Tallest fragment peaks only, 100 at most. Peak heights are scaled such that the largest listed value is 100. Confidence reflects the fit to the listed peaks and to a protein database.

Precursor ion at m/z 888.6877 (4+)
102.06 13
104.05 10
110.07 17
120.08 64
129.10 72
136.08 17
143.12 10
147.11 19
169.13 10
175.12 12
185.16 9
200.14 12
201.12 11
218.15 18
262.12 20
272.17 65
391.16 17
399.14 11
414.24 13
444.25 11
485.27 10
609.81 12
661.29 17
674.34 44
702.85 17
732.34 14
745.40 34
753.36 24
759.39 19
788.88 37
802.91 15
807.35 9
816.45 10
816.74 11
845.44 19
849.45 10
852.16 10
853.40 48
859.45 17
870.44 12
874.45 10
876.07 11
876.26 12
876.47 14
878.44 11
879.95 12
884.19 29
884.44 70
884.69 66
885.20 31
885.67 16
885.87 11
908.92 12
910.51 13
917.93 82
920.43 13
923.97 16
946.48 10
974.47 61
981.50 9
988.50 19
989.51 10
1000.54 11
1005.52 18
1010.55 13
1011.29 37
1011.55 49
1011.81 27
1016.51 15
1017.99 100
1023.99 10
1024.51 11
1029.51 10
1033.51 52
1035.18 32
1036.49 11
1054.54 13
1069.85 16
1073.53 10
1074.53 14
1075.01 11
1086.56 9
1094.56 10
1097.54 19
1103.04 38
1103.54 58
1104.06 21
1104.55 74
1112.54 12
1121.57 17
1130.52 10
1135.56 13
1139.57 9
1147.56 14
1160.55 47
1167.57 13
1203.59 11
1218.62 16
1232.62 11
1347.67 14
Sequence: FNEMERLLAKDGLSLEEASAEAMEARWQQAK, very strong, 99%
Chemical formula: C152H243N43O51S2; Calculated mass: 3550.7185 Da; Bond coverage: 24 of 30; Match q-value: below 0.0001; Neutral mass: 3550.722 Da; Stretches of unproven order: M4-R6, S19-A20, R26-Q29
Peak assignments: 102.06 [imm(E)], 104.05 [imm(M)], 120.08 [imm(F)], 129.10 [y1-H2O+], 147.11 [y1+], 200.14 [y2-H2O+], 201.12 [y2-NH3+], 218.15 [y2+], 262.12 [b2+], 391.16 [b3+], 414.24 [internal-KDGL], 444.25 [y7++], 609.81 [y10++], 674.34 [b11++], 702.85 [b12++], 753.36 [y13++], 759.39 [b13++], 788.88 [y14++], 802.91 [b14++], 807.35 [b6+], 816.45 [y6+], 816.74 [y22+++], 853.40 [y15++], 859.45 [b15++], 884.19 [prec-H2O++++], 884.44 [prec-NH3++++], 884.69 [prec-NH3++++ isotope], 908.92 [y16-H2O++], 917.93 [y16++], 920.43 [b7+], 923.97 [b16++], 974.47 [y17++], 988.50 [b17++], 1005.52 [a8+], 1016.51 [y8+], 1017.99 [y18++], 1033.51 [b8+], 1054.54 [y28+++], 1074.53 [y19++], 1086.56 [b9-H2O+], 1097.54 [y29+++], 1103.04 [b20++], 1103.54 [b20++ isotope], 1104.55 [b9+], 1130.52 [y9-NH3+], 1135.56 [y30+++], 1147.56 [y9+], 1160.55 [y21++], 1167.57 [b21++], 1218.62 [y10+], 1347.67 [b11+]

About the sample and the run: Material from Akkermansia muciniphila ATCC BAA-835 was analysed. The peptides result from digestion with trypsin. Note that the data were acquired on Orbitrap Exploris 480 with HCD fragmentation.